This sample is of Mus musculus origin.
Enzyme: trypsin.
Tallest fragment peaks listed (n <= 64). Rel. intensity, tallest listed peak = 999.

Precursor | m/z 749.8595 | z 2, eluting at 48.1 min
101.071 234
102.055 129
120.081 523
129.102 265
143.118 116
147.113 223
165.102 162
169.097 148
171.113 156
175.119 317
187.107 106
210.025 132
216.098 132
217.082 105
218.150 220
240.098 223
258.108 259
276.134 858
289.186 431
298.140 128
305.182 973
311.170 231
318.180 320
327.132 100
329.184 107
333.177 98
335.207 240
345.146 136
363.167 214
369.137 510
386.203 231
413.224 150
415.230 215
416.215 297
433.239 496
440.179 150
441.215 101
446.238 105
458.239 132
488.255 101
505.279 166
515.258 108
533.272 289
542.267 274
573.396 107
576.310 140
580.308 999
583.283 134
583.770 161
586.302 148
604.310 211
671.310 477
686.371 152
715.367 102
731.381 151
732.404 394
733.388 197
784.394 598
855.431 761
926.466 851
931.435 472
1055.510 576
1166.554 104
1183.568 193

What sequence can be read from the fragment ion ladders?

A neutral mass of 1497.704 Da follows from the precursor at m/z 749.8595 with charge 2+.

Starting from water plus a proton (19.018), the y series reads from the C-terminus:
y1 175.119: +156.101 = R
y3 413.224: +238.105 = a gap, perhaps H + T
y4 542.267: +129.043 = E
y5 671.310: +129.043 = E
y6 784.394: +113.084 = L/I
y7 855.431: +71.037 = A
y8 926.466: +71.035 = A
y9 1055.510: +129.044 = E
y10 1183.568: +128.058 = Q
Intact peptide (MH+) less the final y ion: 315.14 = residues left unassigned

Putting the steps together: {315.14}QEAALEE{238.105}R. This is not a full sequence. Leu and Ile weigh the same, so both are written L.

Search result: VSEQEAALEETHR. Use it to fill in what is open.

315.14 Da is VSE, whose residues add up to 315.143.
238.105 Da is TH, whose residues add up to 238.107.
Total: 1497.706 Da calculated, 1497.704 Da from the precursor.

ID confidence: almost certain, 99%
Fragment annotation: 175.119 is y1 +R | 413.224 is y3 +TH | 542.267 is y4 +E | 671.310 is y5 +E | 784.394 is y6 +L | 855.431 is y7 +A | 926.466 is y8 +A | 1055.510 is y9 +E | 1183.568 is y10 +Q | 187.107 is b2 +VS | 583.283 is y10-H2O 2+ | 583.770 is y10-NH3 2+ | 169.097 is b2-H2O | 298.140 is b3-H2O | 101.071 is immonium Q | 102.055 is immonium E